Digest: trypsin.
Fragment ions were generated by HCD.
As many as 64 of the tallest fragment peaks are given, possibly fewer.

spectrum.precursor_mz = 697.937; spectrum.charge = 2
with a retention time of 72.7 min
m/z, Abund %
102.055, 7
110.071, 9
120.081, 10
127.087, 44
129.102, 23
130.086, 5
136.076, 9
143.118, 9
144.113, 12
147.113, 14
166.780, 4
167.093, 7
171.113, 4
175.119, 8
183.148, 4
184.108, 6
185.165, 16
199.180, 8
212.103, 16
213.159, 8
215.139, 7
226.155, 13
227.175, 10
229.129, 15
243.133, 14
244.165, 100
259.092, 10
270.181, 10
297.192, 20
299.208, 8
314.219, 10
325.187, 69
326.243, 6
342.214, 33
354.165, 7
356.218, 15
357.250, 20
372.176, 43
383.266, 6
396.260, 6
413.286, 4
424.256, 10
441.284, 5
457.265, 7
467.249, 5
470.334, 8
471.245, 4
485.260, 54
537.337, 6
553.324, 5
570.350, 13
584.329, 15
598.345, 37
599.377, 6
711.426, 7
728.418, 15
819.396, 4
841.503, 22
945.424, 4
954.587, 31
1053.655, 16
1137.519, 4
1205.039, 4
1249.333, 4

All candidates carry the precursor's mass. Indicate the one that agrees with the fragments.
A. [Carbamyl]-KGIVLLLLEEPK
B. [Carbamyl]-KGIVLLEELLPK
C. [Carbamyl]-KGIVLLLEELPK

B ([Carbamyl]-KGIVLLEELLPK). Matched b and y ion counts: 9 for A, 12 for B and 10 for C.

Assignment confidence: 85%
Also possible: K[Carbamyl]GIVLLEELLPK (15%)
Peak identities under the best match:
- y1, 147.113
- y2, 244.165
- y3, 357.250
- y4, 470.334
- y5, 599.377
- y6, 728.418
- y7, 841.503
- y8, 954.587
- y9, 1053.655
- b2, 229.129
- b3, 342.214
- b4, 441.284
- y1-H2O, 129.102
- y1-NH3, 130.086
- y2-H2O, 226.155
- b2-NH3, 212.103
- b3-NH3, 325.187
- b4-NH3, 424.256
- b5-NH3, 537.337
- a1, 144.113
- a3, 314.219
- a4, 413.286
- int GI-CO, 143.118
- int GI, 171.113
- int IV-CO, 185.165
- int LL-CO, 199.180
- int IV, 213.159
- int LE-CO, 215.139
- int LL, 227.175
- int LE, 243.133
- int EE, 259.092
- int GIV, 270.181
- int IVL, 326.243
- int LEE-H2O, 354.165
- int LLE, 356.218
- int LEE, 372.176
- int GIVL, 383.266
- int LLEE, 485.260
- immonium E, 102.055